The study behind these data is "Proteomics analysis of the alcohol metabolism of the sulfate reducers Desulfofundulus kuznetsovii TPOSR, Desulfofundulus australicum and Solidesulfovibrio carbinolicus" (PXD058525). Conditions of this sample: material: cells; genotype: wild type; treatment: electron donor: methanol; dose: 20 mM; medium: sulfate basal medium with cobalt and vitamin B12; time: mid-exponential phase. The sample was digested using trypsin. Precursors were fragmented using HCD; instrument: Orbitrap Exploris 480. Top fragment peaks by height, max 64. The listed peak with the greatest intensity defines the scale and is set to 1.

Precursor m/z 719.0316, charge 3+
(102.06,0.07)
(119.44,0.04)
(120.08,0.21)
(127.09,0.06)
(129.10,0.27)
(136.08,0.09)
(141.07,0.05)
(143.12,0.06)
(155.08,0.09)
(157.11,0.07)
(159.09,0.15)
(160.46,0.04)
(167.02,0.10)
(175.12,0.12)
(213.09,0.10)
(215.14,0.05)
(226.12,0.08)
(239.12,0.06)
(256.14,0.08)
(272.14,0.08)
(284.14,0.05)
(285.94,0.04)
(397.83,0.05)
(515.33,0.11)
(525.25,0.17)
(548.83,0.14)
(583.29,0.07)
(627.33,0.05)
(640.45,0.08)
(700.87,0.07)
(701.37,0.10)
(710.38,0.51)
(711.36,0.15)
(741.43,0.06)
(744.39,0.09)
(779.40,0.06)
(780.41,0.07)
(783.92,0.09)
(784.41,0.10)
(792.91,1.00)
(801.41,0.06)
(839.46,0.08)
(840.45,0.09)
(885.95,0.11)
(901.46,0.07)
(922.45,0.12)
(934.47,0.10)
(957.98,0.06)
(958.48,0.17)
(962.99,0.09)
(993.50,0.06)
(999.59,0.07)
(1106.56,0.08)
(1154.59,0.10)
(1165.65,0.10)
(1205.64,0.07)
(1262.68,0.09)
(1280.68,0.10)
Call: ETGPWPSFVSDIKQEAAHR
Chance of being right: 0.99
Mods: none | Formula: C96H143N27O30 | Calculated monoisotopic mass: 2154.0494 Da | Mass error: +10.9 ppm | Bond coverage: 13 of 18 | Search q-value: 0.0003 | Protein match: Dissimilatory-type sulfite reductase subunit alpha (dsrA, A0A4P6I528) | Observed mass: 2154.073 Da | Stretches of unproven order: E1-T2, S10-I12, E15-A17
Fragment ions:
102.06 → a1
120.08 → imm F
127.09 → internal-GP-CO
155.08 → internal-GP
157.11 → y1-H2O
159.09 → imm W
175.12 → y1
213.09 → b2-H2O
256.14 → internal-PW-CO
284.14 → internal-PW
583.29 → y5
627.33 → y11²⁺
700.87 → y12²⁺
701.37 → y12²⁺+i
711.36 → y6
744.39 → y13²⁺
783.92 → y14-H2O²⁺
784.41 → y14-NH3²⁺
792.91 → y14²⁺
839.46 → y7
885.95 → y15²⁺
922.45 → b17²⁺
934.47 → y16²⁺
962.99 → y17²⁺
1154.59 → y10